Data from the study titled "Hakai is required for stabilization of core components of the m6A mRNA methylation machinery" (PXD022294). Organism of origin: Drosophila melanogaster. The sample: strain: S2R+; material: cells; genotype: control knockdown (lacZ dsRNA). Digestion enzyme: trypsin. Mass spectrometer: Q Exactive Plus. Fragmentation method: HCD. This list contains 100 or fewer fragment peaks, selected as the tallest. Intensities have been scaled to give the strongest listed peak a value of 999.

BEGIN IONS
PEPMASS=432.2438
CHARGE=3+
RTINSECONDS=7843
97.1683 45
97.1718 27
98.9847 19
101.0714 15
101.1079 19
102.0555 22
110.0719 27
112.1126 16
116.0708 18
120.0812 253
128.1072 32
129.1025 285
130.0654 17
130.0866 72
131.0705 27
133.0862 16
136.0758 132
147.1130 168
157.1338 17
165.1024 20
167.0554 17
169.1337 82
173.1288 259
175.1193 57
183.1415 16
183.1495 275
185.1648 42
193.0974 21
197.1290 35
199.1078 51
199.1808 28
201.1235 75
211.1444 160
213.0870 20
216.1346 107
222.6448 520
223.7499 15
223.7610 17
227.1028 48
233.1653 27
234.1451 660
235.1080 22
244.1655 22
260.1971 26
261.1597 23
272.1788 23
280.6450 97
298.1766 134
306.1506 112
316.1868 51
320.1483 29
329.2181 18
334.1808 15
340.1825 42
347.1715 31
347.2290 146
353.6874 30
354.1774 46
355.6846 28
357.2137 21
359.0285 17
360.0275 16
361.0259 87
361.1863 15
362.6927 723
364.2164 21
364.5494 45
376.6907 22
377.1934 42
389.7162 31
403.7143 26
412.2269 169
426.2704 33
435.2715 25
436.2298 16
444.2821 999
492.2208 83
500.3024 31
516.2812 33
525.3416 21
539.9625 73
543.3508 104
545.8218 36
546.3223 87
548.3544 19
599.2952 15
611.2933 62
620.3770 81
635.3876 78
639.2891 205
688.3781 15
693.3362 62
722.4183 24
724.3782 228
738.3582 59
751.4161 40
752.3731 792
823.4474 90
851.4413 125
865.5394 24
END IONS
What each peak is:
* 147.11 = y1 +K
* 234.15 = y2 +S
* 347.23 = y3 +I
* 444.28 = y4 +P
* 222.64 = y4²⁺
* 543.35 = y5 +V
* 272.18 = y5²⁺
* 377.19 = b3 +GYR
* 492.22 = b4 +D
* 639.29 = b5 +F
* 320.15 = b5²⁺
* 752.37 = b6 +L
* 376.69 = b6²⁺
* 851.44 = b7 +V
* 129.10 = y1-H2O
* 130.09 = y1-NH3
* 216.13 = y2-H2O
* 329.22 = y3-H2O
* 426.27 = y4-H2O
* 525.34 = y5-H2O
* 193.10 = a2
* 611.29 = a5
* 724.38 = a6
* 823.45 = a7
* 169.13 = int VP-CO
* 173.13 = int IS-CO
* 183.15 = int PI-CO
* 197.13 = int VP
* 201.12 = int IS
* 211.14 = int PI
* 233.17 = int FL-CO
* 261.16 = int FL
* 298.18 = int PIS
* 101.11 = imm. K
* 120.08 = imm. F
* 136.08 = imm. Y
Call: GYRDFLVPISK - near certain, 99%
PTMs: none
Monoisotopic mass: 1293.7081 Da
Error: +1.1 ppm
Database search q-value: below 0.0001
Protein match: DENN domain-containing protein Crag (Crag, Q9W3D3)
Position in protein: 568-578
Protein's organism: Drosophila melanogaster
Measured neutral mass: 1293.710 Da